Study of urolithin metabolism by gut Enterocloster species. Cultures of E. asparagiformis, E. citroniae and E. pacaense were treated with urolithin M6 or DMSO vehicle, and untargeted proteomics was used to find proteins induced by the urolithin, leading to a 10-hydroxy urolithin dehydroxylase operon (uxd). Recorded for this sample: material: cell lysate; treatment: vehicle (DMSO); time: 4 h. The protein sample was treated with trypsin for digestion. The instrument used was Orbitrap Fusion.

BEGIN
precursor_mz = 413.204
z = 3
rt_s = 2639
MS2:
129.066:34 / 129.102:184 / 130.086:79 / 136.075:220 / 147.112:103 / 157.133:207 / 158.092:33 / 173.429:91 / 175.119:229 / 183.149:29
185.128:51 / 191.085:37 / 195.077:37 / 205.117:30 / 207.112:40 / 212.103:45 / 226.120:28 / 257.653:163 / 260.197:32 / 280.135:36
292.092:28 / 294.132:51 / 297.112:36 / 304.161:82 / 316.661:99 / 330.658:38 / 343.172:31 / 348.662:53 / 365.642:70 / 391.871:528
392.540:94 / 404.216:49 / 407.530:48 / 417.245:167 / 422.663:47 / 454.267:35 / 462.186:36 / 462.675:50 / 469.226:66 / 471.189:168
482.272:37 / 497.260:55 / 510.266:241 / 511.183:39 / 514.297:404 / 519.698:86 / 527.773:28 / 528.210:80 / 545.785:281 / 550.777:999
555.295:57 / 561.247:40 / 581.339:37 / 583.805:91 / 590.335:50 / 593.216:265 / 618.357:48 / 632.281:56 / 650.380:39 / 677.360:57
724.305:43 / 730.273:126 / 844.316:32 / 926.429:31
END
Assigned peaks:
m/z 136.08: imm Y
m/z 158.09: y1-NH3
m/z 175.12: y1
m/z 191.09: a2
m/z 212.10: b3-CH4SO
m/z 257.65: y4^2
m/z 304.16: y2
m/z 343.17: internal GRE
m/z 391.87: prec-CH4SO^3
m/z 407.53: prec-NH3^3
m/z 417.25: y3
m/z 510.27: y8^2
m/z 514.30: y4
m/z 545.79: y9^2
m/z 561.25: b5
m/z 677.36: y5
m/z 724.31: b6
First choice: M(+15.99)AGREYPLER (very high)
Modified residues: oxidation on M1 | Elemental formula: C52H84N16O17S | Monoisotopic mass: 1236.5921 Da | Matched intensity: 39% | Bonds covered: 7 of 9 | Precursor neutral mass: 1236.590 Da | Order taken from the database: G3-E5